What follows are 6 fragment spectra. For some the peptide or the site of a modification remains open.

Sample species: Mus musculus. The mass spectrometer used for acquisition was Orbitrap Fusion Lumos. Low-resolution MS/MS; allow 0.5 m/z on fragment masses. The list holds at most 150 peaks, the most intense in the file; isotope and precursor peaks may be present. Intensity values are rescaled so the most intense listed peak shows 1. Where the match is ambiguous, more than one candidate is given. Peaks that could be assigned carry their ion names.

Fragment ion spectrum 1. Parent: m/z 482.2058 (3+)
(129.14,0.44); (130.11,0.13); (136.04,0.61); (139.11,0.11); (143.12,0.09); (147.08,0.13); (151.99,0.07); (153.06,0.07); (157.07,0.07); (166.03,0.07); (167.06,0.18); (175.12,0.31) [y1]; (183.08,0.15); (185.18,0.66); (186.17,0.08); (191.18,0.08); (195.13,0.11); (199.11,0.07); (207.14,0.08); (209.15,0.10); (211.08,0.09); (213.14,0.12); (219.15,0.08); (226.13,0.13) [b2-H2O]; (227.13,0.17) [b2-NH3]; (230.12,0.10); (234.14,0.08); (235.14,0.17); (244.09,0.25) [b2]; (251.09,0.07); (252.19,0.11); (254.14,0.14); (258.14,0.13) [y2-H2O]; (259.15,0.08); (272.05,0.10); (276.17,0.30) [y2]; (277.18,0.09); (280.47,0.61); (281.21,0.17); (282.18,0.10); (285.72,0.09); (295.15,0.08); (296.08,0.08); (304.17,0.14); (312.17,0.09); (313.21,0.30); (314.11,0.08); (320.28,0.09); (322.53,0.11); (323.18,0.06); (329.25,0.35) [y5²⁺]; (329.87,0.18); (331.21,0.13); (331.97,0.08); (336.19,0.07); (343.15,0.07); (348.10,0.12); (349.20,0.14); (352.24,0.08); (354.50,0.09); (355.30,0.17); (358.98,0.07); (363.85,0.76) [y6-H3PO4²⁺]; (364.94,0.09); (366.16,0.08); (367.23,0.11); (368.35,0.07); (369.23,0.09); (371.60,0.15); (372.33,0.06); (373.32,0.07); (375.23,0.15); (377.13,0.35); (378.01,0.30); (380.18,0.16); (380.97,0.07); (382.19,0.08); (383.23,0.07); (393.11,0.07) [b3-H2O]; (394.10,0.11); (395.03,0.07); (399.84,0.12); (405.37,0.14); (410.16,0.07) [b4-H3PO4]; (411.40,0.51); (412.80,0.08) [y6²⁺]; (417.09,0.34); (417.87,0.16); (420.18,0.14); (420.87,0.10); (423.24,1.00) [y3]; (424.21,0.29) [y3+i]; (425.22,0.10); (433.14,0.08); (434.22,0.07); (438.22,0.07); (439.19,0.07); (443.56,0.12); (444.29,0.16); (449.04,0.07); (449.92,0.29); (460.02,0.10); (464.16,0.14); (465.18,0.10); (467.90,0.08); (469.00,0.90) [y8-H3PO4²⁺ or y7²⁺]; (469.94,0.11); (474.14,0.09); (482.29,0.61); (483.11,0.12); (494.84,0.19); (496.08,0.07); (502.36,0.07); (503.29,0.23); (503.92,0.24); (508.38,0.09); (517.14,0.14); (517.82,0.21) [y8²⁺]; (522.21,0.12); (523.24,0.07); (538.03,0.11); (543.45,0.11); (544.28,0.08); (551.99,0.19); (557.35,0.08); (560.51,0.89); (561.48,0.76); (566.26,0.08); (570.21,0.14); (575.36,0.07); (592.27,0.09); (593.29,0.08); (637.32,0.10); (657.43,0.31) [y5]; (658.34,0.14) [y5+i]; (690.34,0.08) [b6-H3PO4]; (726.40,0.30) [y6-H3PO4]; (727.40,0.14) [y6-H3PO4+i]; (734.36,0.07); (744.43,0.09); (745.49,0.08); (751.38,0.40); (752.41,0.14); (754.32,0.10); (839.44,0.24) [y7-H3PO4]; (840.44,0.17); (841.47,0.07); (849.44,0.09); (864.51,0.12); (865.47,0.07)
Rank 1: KDS[+79.9663]PIS[+79.9663]PHFTR, almost certain
Modified residues: phosphorylation on S3 and phosphorylation on S6
Formula: C57H91N17O23P2
Order not fixed by the main ion series: K1-D2, P4-I5, P7-H8

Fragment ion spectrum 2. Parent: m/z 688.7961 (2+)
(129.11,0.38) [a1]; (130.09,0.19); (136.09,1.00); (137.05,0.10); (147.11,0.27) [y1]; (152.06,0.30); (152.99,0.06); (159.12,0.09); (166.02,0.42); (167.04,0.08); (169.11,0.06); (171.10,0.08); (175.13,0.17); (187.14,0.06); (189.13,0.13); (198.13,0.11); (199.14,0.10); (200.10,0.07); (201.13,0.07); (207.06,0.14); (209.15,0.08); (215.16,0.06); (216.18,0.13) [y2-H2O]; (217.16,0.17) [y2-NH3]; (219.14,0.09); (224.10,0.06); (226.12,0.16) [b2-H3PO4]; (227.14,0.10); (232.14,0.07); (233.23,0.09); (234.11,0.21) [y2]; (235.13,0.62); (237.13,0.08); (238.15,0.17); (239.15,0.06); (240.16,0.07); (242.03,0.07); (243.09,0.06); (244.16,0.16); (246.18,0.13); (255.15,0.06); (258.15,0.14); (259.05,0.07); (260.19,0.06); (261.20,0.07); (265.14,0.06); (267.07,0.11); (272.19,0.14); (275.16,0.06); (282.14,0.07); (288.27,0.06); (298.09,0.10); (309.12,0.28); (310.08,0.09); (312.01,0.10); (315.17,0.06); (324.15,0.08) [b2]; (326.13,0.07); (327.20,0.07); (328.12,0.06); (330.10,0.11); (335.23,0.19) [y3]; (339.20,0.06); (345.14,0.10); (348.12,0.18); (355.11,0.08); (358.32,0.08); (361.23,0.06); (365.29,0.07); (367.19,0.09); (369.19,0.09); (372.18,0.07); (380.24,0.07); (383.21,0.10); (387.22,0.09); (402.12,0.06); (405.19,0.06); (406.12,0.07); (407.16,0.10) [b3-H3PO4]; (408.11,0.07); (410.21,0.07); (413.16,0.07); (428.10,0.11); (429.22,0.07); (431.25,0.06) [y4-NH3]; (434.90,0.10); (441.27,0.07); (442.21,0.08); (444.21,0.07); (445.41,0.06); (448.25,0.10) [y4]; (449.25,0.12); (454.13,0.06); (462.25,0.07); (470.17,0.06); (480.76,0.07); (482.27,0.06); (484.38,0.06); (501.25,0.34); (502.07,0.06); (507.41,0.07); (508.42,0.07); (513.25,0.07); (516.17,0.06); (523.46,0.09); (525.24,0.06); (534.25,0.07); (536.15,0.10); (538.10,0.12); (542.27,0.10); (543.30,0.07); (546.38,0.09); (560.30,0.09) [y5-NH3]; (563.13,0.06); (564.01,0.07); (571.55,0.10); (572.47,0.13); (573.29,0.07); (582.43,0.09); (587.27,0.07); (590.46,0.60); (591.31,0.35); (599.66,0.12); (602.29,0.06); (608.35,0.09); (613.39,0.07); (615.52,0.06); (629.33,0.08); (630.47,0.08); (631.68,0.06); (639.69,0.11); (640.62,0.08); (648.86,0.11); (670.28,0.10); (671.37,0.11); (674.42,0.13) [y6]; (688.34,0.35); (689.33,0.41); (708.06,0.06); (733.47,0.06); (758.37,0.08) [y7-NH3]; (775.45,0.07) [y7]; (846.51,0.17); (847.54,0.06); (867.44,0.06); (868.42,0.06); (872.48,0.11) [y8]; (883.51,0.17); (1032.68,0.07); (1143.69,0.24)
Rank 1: RS[+79.9663]T[+79.9663]PTPELTSK, about even; or RST[+79.9663]PT[+79.9663]PELTSK, less likely
These differ only in where the modification sits.

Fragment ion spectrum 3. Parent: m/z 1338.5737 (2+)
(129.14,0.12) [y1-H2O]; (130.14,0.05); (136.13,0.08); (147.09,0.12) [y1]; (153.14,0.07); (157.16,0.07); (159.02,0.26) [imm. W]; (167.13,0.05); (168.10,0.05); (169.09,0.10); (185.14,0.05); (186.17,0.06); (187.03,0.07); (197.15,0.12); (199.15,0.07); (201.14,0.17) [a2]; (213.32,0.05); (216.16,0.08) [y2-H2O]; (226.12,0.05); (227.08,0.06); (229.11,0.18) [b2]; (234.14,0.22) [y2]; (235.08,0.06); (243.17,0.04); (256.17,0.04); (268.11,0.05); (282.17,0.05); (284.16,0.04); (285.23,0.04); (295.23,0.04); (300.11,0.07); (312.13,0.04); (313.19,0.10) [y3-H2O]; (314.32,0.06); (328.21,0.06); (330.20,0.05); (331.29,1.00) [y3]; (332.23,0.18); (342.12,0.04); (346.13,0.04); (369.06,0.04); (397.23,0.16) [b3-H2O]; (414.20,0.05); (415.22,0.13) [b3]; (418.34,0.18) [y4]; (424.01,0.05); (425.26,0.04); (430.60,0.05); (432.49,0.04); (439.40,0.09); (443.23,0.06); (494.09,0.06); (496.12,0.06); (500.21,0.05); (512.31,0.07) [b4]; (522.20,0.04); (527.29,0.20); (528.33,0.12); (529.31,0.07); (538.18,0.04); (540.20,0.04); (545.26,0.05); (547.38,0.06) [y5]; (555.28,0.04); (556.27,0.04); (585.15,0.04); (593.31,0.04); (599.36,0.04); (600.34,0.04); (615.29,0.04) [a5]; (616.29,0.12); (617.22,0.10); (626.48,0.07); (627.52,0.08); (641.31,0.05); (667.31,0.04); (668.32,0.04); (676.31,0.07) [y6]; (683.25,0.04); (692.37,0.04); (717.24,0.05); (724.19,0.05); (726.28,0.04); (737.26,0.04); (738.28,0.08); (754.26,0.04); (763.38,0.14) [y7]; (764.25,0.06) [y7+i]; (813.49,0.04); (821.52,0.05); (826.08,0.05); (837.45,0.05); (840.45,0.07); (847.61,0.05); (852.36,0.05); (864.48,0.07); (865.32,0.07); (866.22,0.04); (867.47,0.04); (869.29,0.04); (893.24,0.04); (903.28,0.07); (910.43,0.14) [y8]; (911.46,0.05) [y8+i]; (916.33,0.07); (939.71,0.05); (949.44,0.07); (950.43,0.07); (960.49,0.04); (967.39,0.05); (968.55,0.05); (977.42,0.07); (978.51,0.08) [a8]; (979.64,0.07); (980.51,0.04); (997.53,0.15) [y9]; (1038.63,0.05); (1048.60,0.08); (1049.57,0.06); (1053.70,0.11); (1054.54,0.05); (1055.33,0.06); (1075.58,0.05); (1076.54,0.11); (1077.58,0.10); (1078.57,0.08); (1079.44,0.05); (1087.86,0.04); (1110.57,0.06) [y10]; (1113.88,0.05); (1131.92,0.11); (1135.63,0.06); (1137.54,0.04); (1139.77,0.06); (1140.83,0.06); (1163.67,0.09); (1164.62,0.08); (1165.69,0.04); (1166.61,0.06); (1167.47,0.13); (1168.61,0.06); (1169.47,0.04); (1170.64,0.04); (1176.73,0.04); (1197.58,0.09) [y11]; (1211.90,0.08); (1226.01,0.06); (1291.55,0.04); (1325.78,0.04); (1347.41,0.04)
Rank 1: DLWPMVS[+79.9663]PEDTQSLSFSEESPSK, more likely than not; or DLWPMVSPEDT[+79.9663]QSLSFSEESPSK, less likely
These differ only in where the modification sits.

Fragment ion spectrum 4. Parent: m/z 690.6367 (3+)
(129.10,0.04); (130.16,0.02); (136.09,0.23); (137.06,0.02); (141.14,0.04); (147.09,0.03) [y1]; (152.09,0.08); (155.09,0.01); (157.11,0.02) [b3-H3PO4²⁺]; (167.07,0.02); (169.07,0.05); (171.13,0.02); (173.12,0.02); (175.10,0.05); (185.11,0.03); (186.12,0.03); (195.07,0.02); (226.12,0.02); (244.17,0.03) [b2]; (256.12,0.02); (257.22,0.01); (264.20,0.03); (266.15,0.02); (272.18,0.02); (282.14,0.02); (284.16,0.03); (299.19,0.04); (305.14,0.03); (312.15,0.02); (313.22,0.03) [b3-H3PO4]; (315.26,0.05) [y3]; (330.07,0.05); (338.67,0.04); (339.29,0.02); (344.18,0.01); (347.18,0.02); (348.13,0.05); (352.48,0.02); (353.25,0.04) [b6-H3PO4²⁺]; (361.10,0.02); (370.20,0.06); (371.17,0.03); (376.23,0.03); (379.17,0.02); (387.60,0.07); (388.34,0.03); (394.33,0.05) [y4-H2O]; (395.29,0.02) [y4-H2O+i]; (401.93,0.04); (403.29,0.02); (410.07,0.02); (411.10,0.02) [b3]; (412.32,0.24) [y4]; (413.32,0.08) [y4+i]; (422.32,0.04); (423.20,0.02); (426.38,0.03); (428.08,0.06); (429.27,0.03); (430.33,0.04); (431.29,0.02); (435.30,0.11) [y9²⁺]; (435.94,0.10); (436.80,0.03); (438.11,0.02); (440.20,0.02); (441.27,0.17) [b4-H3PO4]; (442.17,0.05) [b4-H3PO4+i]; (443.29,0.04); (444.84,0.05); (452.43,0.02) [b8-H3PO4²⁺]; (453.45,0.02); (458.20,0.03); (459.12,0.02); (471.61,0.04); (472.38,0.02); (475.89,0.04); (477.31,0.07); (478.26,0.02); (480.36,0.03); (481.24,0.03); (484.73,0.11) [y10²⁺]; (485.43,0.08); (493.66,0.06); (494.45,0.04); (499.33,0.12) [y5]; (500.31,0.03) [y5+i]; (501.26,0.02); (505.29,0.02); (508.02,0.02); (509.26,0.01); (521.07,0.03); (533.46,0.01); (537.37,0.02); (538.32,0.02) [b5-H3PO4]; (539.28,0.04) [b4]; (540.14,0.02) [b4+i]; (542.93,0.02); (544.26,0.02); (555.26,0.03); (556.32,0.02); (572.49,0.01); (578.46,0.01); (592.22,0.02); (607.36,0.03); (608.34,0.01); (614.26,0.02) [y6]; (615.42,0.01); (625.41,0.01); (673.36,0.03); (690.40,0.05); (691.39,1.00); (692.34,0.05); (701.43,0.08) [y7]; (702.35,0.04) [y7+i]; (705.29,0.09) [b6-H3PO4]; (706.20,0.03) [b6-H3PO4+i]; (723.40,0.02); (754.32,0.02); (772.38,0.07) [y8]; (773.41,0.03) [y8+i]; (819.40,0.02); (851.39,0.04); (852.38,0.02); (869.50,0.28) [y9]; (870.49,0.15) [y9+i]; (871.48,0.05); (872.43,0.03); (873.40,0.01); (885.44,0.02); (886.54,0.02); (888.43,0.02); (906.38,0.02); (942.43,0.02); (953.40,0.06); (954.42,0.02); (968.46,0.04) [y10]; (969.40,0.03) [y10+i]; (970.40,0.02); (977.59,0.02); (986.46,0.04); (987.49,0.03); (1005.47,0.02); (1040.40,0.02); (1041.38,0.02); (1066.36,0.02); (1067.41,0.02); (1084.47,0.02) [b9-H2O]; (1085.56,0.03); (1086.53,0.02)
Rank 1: RSS[+79.9663]QPS[+79.9663]PTTVPASDSPPAK, about even; or RS[+79.9663]SQPS[+79.9663]PTTVPASDSPPAK, less likely
These differ only in where the modification sits.

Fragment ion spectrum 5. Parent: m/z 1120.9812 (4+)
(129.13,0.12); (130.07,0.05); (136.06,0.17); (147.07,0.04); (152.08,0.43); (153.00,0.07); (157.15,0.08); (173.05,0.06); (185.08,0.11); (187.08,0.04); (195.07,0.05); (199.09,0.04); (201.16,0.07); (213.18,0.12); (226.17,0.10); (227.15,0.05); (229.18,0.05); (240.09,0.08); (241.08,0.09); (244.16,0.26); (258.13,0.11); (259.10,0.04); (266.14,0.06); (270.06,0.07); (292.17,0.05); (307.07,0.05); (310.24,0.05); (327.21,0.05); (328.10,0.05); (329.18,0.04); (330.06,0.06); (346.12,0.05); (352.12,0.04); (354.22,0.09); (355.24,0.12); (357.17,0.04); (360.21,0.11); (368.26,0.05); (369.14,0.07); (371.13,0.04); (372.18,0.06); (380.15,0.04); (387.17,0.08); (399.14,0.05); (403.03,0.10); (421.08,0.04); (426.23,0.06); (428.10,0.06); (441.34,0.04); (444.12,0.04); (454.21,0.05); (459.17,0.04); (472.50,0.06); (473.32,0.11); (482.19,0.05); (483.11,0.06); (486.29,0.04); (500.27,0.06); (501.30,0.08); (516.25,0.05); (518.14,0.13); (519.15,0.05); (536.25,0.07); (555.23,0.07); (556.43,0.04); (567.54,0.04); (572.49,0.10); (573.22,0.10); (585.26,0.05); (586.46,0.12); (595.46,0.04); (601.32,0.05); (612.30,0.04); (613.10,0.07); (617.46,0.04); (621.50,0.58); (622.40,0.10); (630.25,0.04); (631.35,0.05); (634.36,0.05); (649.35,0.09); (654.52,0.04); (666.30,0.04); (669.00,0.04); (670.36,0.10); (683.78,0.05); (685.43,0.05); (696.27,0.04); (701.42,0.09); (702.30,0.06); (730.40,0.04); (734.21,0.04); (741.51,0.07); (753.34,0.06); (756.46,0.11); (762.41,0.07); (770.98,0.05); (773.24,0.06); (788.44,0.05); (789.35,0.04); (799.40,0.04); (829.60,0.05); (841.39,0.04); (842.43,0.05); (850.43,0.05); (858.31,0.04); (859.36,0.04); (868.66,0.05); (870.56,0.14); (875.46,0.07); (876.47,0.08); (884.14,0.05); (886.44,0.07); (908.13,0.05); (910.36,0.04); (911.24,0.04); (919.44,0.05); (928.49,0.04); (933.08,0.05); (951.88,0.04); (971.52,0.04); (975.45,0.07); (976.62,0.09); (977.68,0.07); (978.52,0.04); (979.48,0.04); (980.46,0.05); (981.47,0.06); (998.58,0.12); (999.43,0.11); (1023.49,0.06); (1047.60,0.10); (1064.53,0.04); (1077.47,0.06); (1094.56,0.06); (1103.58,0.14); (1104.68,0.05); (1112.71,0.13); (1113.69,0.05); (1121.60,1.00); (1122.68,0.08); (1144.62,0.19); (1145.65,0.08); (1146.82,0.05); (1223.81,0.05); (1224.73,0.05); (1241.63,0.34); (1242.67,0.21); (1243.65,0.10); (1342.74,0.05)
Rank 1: none found

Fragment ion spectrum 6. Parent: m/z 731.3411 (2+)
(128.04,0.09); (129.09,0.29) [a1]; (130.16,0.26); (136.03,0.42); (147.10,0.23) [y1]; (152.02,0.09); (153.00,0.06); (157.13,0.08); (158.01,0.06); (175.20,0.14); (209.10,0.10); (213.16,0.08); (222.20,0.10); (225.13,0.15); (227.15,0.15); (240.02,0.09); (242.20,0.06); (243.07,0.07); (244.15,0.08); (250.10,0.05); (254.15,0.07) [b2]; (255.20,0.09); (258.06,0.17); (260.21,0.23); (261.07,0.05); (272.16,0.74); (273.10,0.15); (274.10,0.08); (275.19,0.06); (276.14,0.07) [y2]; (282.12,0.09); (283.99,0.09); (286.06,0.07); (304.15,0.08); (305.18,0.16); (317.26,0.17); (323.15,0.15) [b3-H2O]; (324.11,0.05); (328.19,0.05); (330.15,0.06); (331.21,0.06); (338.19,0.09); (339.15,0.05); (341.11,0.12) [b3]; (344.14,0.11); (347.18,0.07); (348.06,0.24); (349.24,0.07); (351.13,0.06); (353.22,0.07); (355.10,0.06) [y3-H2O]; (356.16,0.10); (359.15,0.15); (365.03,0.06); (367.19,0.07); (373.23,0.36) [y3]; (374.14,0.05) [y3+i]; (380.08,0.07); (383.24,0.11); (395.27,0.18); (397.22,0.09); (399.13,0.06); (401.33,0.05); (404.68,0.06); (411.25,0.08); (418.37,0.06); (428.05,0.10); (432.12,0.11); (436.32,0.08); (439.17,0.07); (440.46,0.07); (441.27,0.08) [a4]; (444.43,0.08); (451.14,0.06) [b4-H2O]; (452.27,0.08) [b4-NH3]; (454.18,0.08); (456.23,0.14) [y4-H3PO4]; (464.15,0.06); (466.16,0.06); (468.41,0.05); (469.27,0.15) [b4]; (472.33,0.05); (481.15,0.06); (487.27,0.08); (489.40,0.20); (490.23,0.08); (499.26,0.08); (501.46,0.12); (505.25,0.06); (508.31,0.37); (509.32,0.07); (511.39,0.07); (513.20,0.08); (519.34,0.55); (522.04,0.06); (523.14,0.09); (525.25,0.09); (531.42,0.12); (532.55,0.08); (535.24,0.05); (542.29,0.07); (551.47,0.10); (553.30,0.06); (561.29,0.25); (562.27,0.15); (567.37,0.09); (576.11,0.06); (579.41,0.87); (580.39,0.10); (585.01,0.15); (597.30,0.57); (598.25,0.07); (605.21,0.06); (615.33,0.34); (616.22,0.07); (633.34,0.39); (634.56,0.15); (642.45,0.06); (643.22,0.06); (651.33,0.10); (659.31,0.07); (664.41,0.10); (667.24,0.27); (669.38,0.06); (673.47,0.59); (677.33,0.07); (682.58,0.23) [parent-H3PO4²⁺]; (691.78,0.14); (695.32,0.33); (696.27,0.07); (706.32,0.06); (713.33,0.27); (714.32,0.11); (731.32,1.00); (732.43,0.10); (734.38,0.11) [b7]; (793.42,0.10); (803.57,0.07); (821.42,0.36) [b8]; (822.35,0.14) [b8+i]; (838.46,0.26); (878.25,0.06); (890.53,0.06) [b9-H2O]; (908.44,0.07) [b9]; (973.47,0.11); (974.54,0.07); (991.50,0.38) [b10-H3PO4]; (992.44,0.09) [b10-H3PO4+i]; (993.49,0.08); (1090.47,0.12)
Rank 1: RPSQPPASST[+79.9663]PEK, more likely than not; or RPSQPPASS[+79.9663]TPEK, less likely; or RPSQPPAS[+79.9663]STPEK, less likely
These differ only in where the modification sits.